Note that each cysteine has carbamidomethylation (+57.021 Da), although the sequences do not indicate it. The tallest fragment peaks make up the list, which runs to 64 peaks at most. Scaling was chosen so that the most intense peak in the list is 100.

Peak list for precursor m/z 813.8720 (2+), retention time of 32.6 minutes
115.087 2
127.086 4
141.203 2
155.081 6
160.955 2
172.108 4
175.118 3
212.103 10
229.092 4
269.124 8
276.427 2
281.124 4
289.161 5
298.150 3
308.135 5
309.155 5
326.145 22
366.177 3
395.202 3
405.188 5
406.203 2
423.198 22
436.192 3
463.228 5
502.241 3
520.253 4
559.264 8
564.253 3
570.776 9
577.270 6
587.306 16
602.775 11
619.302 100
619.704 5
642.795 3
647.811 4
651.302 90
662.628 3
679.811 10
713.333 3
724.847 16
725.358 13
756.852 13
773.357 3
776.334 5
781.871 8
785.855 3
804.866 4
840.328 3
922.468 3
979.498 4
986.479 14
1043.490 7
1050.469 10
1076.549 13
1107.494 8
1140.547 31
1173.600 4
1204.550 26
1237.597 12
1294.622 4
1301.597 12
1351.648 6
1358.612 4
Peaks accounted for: 175.12 [y1+], 289.16 [y3+], 436.19 [y4+], 564.25 [y5+], 840.33 [y7+], 1050.47 [y9+], 1107.49 [y10+], 1204.55 [y11+], 602.78 [y11++], 1301.60 [y12+], 651.30 [y12++], 1358.61 [y13+], 679.81 [y13++], 756.85 [y15++], 212.10 [b3+], 269.12 [b4+], 326.15 [b5+], 423.20 [b6+], 520.25 [b7+], 577.27 [b8+], 776.33 [y7-CH4SO+], 1043.49 [y10-CH4SO+], 1140.55 [y11-CH4SO+], 570.78 [y11-CH4SO++], 1237.60 [y12-CH4SO+], 619.30 [y12-CH4SO++], 642.80 [y12-NH3++], 1294.62 [y13-CH4SO+], 647.81 [y13-CH4SO++], 1351.65 [y14-CH4SO+], 724.85 [y15-CH4SO++], 308.14 [b5-H2O+], 405.19 [b6-H2O+], 502.24 [b7-H2O+], 559.26 [b8-H2O+], 298.15 [a5+], 395.20 [a6+], 781.87 [precursor-CH4SO++], 804.87 [precursor-H2O++], 127.09 [GP-CO internal], 155.08 [GP internal], 309.16 [PGGP internal], 463.23 [PGGPPG internal]
Peptide call: GGPGGPPGPLM(+15.99)EQM(+15.99)GGR [99%]
Modified residues: oxidation on M11 and oxidation on M14; Chemical formula: C66H107N21O23S2; Calculated mass: 1625.7290 Da; Mass error: +0.3 ppm; Explained intensity: 83%; Cleavages seen: 12 of 16; Species: Homo sapiens; Measured neutral mass: 1625.729 Da; Stretches of unproven order: P9-L10, M11-E12

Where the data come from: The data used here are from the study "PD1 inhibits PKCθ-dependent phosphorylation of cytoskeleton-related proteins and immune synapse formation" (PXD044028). Derived from Homo sapiens. Conditions of this sample: material: primary CD4 T cells; extract: anti-PKCθ immunoprecipitation. Cleaved with trypsin.